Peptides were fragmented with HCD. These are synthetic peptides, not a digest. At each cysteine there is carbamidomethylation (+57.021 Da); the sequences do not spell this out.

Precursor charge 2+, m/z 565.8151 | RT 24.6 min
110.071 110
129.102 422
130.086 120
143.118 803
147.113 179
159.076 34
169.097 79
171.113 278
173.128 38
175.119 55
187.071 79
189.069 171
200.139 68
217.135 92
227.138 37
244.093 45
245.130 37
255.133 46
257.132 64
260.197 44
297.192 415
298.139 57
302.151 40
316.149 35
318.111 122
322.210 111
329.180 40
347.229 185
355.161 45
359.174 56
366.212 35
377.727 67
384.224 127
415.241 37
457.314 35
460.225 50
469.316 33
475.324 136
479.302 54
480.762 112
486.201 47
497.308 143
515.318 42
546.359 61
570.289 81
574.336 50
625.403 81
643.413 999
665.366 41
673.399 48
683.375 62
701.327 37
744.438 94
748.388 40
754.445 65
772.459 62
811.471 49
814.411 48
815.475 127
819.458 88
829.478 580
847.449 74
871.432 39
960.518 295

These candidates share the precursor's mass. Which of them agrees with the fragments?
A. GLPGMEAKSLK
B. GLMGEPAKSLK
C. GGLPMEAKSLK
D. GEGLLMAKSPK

B, peptide GLMGEPAKSLK. b and y ions matched in the spectrum: 9 for A, 16 for B, 6 for C and 3 for D.

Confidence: firm
What each peak is:
- y1, 147.113
- y2, 260.197
- y3, 347.229
- y4, 475.324
- y5, 546.359
- y6, 643.413
- y6++, 322.210
- y7, 772.459
- y8, 829.478
- y8++, 415.241
- y9, 960.518
- y9++, 480.762
- b2, 171.113
- b3, 302.151
- b4, 359.174
- b9, 871.432
- y1-H2O, 129.102
- y1-NH3, 130.086
- y4-H2O, 457.314
- y6-H2O, 625.403
- y7-H2O, 754.445
- y7-H2O++, 377.727
- y8-H2O, 811.471
- a2, 143.118
- int(GE-CO), 159.076
- int(PA), 169.097
- int(GE), 187.071
- int(MG), 189.069
- int(AK), 200.139
- int(LM-CO), 217.135
- int(LM), 245.130
- int(PAK), 297.192
- int(EPA), 298.139
- int(MGE), 318.111
- int(GEPA), 355.161
- int(PAKS), 384.224
- int(PAKSL), 497.308